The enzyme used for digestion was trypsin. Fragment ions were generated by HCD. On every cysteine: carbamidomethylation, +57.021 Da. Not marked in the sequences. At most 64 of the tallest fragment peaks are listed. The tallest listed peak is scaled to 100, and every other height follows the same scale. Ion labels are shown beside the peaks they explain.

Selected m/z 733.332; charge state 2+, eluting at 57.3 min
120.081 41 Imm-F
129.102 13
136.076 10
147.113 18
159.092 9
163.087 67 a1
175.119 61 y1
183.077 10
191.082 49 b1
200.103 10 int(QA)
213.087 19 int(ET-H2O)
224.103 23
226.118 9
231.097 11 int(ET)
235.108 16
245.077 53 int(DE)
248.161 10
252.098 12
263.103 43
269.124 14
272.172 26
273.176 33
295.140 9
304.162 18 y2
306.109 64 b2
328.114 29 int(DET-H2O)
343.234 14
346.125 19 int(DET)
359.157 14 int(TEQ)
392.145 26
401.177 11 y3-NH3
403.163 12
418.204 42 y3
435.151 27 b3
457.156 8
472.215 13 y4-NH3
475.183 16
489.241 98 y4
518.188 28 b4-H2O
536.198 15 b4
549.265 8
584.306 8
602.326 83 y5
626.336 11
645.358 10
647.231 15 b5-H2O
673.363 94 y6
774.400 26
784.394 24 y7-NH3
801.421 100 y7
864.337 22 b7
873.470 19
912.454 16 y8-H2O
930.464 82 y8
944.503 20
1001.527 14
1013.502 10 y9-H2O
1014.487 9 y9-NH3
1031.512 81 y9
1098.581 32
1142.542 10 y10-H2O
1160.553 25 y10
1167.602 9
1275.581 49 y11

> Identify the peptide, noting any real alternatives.
1. [+43.0058]-FDETEQALANER (prob. 0.99)

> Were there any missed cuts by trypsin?
There are none.

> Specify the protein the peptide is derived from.
Probable ATP-dependent RNA helicase DDX46 (DDX46, Q7L014), residues 780 to 791.